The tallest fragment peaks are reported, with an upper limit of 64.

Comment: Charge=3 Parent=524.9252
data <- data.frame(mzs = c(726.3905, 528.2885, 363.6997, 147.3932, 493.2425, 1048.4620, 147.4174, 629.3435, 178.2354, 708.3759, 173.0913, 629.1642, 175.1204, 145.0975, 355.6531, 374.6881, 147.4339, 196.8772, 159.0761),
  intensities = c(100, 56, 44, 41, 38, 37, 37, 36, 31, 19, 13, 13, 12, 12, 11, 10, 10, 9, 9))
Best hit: ATSAATDAGTPTGAGPAR (good, 90%)
Molecular formula: C63H105N21O26
Calculated mass: 1571.7540 Da
Precursor mass error: -0.1 ppm
Intensity explained: 56%
Bonds covered: 5 of 17
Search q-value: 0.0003
Precursor neutral mass: 1571.754 Da
Fragment annotation:
175.1204 → y_1+
528.2885 → y_6+
629.3435 → y_7+
726.3905 → y_8+
363.6997 → y_8++
173.0913 → b_2+
708.3759 → y_8-H2O+
145.0975 → a_2+
159.0761 → internal SA

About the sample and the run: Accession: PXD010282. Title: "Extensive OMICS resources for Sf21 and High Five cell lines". The study's record names Spodoptera frugiperda and Trichoplusia ni. The sample: strain: High Five; material: cells; extract: tryptic peptides, high pH reversed-phase prefractionated; method: MaxQuant Andromeda peak list, HCD FTMS. Proteolytic enzyme: trypsin. Charge deconvolution was applied to those fragments whose charge was readable.